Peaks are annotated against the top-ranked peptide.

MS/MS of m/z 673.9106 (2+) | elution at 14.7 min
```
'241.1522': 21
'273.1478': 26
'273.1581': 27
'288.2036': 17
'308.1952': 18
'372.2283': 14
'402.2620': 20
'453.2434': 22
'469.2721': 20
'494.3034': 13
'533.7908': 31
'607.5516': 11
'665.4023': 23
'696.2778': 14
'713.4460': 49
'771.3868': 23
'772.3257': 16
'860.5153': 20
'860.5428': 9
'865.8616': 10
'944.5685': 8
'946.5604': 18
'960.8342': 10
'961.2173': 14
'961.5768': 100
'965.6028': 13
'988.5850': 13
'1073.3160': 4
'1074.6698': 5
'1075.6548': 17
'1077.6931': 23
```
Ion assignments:
mz,ion
288.2036,y2
860.5428,y7
961.5768,y8
1074.6698,y9
273.1581,b2
860.5153,b7
988.5850,b8
944.5685,y8-NH3
469.2721,b4-H2O
665.4023,precursor-NH3(2+)
What it could be: {"[Carbamidomethyl]-SKITFLLQAIR": "65%", "SK[Carbamidomethyl]ITFLLQAIR": "5%"}
Too few site-determining ions to place the modification firmly.
Neutral mass: 1345.807 Da

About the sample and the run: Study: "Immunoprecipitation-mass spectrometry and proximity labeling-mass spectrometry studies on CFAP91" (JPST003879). The sample was sourced from Mus musculus. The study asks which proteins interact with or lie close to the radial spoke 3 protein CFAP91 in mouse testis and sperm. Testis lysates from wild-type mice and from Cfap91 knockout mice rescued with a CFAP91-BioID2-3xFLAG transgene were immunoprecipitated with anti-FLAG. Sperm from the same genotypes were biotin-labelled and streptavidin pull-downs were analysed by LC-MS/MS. Sample details: method: nanoLC-MS/MS, timsTOF Pro. For digestion, trypsin was used.